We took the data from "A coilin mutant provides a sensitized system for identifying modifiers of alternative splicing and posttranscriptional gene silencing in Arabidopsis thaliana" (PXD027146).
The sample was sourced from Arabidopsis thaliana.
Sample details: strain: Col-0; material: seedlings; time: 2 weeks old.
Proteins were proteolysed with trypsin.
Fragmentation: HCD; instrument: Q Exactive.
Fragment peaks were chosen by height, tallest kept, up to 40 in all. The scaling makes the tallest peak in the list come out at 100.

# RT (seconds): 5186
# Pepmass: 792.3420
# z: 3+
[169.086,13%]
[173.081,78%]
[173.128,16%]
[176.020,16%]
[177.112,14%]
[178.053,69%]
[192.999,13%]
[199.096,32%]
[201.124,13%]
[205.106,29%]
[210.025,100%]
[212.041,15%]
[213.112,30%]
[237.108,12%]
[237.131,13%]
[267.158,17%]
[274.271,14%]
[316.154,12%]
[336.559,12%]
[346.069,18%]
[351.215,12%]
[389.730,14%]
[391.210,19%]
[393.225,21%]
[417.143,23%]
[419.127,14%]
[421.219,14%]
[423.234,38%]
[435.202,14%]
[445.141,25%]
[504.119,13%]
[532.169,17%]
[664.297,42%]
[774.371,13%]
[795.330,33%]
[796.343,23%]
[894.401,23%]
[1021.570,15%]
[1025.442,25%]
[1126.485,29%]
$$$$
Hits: {"C[+39.9949]SDVSTTIDSSLTMVMGDDMVK": 0.40}
Neutral mass: 2374.004 Da
Peak identities: 664.297 is y6 | 795.330 is y7 | 894.401 is y8 | 1025.442 is y9 | 1126.485 is y10 | 346.069 is b3 | 445.141 is b4 | 532.169 is b5 | 417.143 is a4